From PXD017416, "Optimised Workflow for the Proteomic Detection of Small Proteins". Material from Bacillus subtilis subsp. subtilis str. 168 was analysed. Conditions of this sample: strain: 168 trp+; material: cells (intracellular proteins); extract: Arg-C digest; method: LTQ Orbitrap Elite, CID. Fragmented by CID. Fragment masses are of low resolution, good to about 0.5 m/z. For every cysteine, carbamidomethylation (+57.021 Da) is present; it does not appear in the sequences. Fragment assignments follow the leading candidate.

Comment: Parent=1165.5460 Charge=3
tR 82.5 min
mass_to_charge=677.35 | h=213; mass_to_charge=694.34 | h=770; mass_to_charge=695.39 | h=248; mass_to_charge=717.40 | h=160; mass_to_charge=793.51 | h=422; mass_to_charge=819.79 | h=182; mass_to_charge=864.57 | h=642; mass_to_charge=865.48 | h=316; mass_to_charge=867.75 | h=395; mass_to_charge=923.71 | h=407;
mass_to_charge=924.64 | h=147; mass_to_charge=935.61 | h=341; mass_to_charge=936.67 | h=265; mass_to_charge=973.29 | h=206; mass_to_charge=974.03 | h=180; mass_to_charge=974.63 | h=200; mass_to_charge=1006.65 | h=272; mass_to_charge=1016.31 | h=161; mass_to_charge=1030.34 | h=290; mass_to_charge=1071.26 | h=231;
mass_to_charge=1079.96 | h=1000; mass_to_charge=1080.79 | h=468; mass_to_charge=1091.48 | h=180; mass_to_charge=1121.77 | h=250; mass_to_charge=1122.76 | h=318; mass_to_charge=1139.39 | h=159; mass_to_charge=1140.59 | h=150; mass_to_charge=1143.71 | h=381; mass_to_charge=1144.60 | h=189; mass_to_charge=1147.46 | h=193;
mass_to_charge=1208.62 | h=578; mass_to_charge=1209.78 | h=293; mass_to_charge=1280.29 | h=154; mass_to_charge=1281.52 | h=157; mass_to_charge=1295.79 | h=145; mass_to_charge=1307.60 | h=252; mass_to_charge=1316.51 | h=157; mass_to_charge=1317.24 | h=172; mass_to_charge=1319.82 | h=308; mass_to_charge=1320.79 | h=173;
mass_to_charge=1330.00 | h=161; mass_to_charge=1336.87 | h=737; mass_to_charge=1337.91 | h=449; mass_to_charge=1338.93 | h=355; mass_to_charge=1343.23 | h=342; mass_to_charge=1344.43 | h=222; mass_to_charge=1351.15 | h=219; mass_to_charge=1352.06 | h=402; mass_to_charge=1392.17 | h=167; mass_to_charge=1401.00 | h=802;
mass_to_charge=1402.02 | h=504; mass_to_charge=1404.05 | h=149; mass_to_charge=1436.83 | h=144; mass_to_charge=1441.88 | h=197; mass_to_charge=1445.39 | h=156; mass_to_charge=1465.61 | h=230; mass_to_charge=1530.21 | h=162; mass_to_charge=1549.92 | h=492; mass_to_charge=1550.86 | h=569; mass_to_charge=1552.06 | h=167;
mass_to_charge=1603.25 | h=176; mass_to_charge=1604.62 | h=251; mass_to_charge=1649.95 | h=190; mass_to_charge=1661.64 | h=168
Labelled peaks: 694.34 -> y5; 793.51 -> y6; 864.57 -> y7; 935.61 -> y8; 1006.65 -> y9; 1121.77 -> y10; 1208.62 -> y11; 1336.87 -> y12; 1549.92 -> y14; 1122.76 -> b9; 1441.88 -> b12; 867.75 -> b14++; 1079.96 -> b18++; 1316.51 -> b23++; 1352.06 -> b24++; 1465.61 -> b26++; 1530.21 -> b27++; 1603.25 -> b28++; 677.35 -> y5-NH3; 1071.26 -> b18-H2O++; 695.39 -> y5 13C; 865.48 -> y7 13C; 1209.78 -> y11 13C; 1337.91 -> y12 13C; 1550.86 -> y14 13C
Proposed peptide: LAYEINDFRDGFYQ[Deamidated]IVNVQSDAAAVQEFDR (30%); or LAYEINDFRDGFYQIVN[Deamidated]VQSDAAAVQEFDR (20%); or LAYEIN[Deamidated]DFRDGFYQIVNVQSDAAAVQEFDR (15%); or LAYEINDFRDGFYQIVNVQSDAAAVQEFDR at M+1 (10%)
Neutral mass: 3493.616 Da